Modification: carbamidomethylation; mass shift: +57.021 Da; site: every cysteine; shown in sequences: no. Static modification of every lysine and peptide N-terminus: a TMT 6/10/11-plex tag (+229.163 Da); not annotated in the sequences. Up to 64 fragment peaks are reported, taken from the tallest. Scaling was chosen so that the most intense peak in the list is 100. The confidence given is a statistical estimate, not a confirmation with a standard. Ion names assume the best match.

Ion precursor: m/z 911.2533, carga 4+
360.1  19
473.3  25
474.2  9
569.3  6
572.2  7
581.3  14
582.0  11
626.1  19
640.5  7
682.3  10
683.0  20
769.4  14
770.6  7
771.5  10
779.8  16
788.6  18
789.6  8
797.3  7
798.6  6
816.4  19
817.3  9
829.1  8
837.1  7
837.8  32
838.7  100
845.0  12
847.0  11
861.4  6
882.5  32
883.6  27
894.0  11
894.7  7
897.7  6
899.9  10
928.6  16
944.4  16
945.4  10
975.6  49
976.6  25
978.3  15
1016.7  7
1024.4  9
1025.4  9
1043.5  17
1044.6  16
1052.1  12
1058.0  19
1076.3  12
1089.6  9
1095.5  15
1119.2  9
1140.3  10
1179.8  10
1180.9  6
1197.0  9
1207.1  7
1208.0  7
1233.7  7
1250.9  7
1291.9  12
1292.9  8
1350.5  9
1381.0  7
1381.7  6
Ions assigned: 360.1 y3 | 473.3 y4 | 816.4 y7 | 944.4 y8 | 1043.5 y9 | 779.8 y14²⁺ | 894.0 y16²⁺ | 975.6 y17²⁺ | 1140.3 y20²⁺ | 1197.0 y21²⁺ | 569.3 b3 | 640.5 b4 | 769.4 b5 | 882.5 b6 | 1179.8 b9 | 928.6 b15²⁺ | 978.3 b16²⁺ | 1207.1 b20²⁺ | 1233.7 b10-NH3 | 474.2 y4 13C | 770.6 b5 13C | 817.3 y7 13C | 945.4 y8 13C | 1180.9 b9 13C
ID: ILIAEIPTVAIETVYVENNTSVVQDEVLANR - 99%
Modified residues: only the fixed ones
Matched intensity: 38%
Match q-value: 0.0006
From protein: DNA-directed RNA polymerases I and III subunit RPAC1 (PAPYR_4274, A0ABQ8UMP2)
Location: 83-113
Order not shown by the fragments: I1-I3, P7-V9, E12-V14, N18-T20, S21-V22, D25-V27, A29-R31

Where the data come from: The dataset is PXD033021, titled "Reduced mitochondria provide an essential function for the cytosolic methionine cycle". Taxonomy: Paratrimastix pyriformis. Experimental condition: material: cells; tmt channels: differential centrifugation subcellular fractions (LOPIT). Enzyme: trypsin. Mass spectrometer Orbitrap Fusion, fragmentation CID. Fragment masses are of low resolution, good to about 0.5 m/z.